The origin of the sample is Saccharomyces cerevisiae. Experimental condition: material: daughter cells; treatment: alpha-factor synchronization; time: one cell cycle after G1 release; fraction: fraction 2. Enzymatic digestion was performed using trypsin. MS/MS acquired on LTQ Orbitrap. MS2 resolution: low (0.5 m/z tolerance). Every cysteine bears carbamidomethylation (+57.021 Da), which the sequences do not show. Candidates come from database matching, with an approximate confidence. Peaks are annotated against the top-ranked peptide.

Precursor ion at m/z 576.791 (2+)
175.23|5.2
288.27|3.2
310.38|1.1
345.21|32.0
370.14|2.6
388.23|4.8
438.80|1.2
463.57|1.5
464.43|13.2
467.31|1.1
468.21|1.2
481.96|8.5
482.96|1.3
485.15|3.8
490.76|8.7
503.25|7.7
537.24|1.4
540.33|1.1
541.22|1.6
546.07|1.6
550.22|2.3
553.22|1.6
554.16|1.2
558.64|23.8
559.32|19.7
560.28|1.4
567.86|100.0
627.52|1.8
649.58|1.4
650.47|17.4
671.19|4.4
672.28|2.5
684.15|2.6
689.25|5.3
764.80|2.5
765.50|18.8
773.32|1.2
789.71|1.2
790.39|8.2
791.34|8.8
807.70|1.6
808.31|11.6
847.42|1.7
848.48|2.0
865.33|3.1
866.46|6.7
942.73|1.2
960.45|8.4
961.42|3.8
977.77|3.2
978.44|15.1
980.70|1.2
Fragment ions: 464.43 (y4), 650.47 (y5), 765.50 (y6), 866.46 (y7), 490.76 (y8^2), 388.23 (b4), 503.25 (b5), 689.25 (b6), 481.96 (y8-H2O^2), 370.14 (b4-H2O), 485.15 (b5-H2O), 671.19 (b6-H2O), 567.86 (p-H2O^2)
Proposed sequence: GDNTDWLGIR[Label:13C(6)] 99%
PTMs: a heavy SILAC label on R10; Calculated mass: 1151.5667 Da; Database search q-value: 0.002; Taxon: Saccharomyces cerevisiae; Precursor neutral mass: 1151.567 Da; Order not shown by the fragments: G1-D2, L7-R10